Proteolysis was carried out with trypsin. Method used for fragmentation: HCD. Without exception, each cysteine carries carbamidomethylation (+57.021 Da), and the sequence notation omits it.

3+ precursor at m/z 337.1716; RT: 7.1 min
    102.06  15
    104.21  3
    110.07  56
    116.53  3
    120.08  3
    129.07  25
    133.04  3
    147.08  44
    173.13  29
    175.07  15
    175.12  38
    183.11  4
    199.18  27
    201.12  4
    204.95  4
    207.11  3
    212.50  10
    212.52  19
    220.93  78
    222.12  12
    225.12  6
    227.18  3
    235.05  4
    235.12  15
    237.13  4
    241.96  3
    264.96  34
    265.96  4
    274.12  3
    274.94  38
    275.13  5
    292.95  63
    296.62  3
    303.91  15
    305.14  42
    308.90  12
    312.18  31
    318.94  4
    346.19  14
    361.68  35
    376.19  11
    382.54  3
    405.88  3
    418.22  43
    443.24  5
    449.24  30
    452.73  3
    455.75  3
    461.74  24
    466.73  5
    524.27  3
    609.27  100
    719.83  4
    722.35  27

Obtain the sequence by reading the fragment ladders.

At charge 3+, a precursor m/z of 337.1716 gives a neutral mass of 1008.493 Da.

y series | from C-terminus | start H2O + H+ (19.018):
y1 175.12: +156.10 = R
y2 312.18: +137.06 = H
y3 449.24: +137.06 = H
y4 609.27: +160.03 = C(+57.02)
y5 722.35: +113.08 = L/I
From the final y ion to the whole peptide (MH+): 287.15 = maybe M + R; order not shown

Partial sequence: <gap 287.15>LCHHR. L = Leu or Ile.

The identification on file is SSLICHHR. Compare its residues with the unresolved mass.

SSL weighs 287.148, for the gap of 287.15.
Calculated mass 1008.492 Da; observed 1008.493 Da.

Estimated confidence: 99%
Annotation: y_4 609.27, imm H 110.07, a_2 147.08, y_6++ 418.22, y_4++ 305.14, y_1 175.12, y_5++ 361.68, y_2 312.18, y_3 449.24, int SL-CO 173.13, y_5 722.35, int LI-CO 199.18, y_7++ 461.74, b_2 175.07, y_3++ 225.12, int HH 275.13, int SL 201.12, int SL-H2O 183.11, imm C(cam) 133.04, int LI 227.18, int IC 274.12, y_7-H2O++ 452.73, y_4-NH3++ 296.62